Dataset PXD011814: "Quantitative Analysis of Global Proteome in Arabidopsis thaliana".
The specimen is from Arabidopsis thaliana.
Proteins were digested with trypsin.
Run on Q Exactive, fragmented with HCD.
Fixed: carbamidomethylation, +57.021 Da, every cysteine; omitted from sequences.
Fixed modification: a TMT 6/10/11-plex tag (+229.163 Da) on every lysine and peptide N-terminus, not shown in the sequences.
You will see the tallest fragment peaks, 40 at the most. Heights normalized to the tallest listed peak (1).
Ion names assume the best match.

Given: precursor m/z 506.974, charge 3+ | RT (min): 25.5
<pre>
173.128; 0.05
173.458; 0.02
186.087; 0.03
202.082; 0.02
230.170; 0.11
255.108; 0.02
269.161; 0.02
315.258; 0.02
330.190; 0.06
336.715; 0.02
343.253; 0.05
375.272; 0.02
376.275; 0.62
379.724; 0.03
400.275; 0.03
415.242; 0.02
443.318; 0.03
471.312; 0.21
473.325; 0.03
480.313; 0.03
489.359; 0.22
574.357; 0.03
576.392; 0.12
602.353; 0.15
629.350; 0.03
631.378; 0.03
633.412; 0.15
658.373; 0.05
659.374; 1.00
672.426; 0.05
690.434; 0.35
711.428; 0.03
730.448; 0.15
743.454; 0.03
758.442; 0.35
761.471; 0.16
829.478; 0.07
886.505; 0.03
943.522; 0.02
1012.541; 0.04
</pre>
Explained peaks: {"internal AGG": 186.087, "internal GGS": 202.082, "tag ion": 230.170, "a1": 315.258, "y5-H2O²⁺": 336.715, "b1": 343.253, "y1": 376.275, "b2": 400.275, "a3": 443.318, "b3": 471.312, "y2": 489.359, "a4": 574.357, "y3": 576.392, "b4": 602.353, "a5": 631.378, "y4": 633.412, "b5": 659.374, "y5-H2O": 672.426, "y5": 690.434, "a6": 730.448, "y6-H2O": 743.454, "b6": 758.442, "y6": 761.471, "b7": 829.478, "b8": 886.505, "b9": 943.522, "b10-H2O": 1012.541}
Peptide call: LGAMGVAGGSIK
Chance of being right: 0.99
Lower-ranked matches: none
PTMs: only the fixed ones | Elemental formula: C61[13C]8H121N15[15N]2O18S | Calculated mass: 1517.9005 Da | Share of listed intensity explained: 91% | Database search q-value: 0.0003 | Observed mass: 1517.900 Da | Order taken from the database: none